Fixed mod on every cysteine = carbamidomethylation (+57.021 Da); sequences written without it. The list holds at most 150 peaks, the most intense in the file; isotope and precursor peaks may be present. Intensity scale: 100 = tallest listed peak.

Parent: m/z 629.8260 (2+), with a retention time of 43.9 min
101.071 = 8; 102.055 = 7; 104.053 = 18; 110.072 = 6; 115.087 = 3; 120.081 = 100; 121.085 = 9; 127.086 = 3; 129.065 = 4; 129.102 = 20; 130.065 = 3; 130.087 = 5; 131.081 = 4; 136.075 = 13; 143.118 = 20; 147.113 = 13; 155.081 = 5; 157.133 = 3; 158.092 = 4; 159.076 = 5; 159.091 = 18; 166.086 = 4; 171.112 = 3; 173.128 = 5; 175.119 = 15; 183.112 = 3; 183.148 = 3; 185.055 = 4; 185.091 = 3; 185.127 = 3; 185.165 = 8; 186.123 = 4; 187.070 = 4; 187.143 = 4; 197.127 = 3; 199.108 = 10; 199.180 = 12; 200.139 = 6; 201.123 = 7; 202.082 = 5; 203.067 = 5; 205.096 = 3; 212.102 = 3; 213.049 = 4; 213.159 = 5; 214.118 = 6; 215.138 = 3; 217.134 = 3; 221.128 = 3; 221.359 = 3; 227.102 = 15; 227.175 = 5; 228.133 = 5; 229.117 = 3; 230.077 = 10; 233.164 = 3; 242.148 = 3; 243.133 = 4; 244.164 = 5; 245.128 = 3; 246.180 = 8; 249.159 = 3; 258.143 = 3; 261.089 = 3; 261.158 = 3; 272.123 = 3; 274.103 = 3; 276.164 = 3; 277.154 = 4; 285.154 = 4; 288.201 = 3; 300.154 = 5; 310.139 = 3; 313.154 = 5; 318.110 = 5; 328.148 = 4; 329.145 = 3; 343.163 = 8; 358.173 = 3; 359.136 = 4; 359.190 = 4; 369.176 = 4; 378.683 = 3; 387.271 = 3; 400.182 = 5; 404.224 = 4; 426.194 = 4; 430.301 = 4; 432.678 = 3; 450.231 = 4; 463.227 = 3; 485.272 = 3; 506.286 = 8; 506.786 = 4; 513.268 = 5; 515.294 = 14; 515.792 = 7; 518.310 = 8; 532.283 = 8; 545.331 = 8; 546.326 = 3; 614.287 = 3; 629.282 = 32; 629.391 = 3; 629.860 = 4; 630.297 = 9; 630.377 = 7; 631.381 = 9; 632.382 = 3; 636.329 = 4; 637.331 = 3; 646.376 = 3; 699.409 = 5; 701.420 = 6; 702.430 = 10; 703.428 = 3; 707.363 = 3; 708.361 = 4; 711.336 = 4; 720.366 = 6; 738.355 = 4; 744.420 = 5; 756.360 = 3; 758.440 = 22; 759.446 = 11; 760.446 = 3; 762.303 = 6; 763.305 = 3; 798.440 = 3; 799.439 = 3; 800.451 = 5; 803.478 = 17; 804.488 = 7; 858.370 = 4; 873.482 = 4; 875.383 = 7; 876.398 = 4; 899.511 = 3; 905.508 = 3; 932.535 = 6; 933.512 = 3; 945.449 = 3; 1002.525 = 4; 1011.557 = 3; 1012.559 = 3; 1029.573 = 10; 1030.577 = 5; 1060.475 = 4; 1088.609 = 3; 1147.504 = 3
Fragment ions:
- 104.05: immonium M
- 803.48: y7
- 175.12: y1
- 515.29: y9^2
- 230.08: b2
- 1029.57: y9
- 702.43: y6
- 506.29: y9-H2O^2
- 518.31: y4
- 102.06: immonium E
- 804.49: y7+i
- 515.79: y9^2+i
- 1030.58: y9+i
- 202.08: a2
- 158.09: y1-NH3
- 213.05: b2-NH3
- 506.79: y9-H2O^2+i
- 703.43: y6+i
- 1012.56: y9-H2O+i
- 387.27: y3
- 288.20: y2
- 1011.56: y9-H2O
Candidate peptides:
- DNPETALMVLR, probability 99%
Modified residues: none; Error: -1.0 ppm; Bond coverage: 7 of 10; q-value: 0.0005; Observed mass: 1257.637 Da; Order not fixed by the main ion series: D1-N2, P3-E4, A6-L7

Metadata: This one is from Arabidopsis thaliana. Proteolysis: trypsin. Spectra were recorded on LTQ using HCD fragmentation.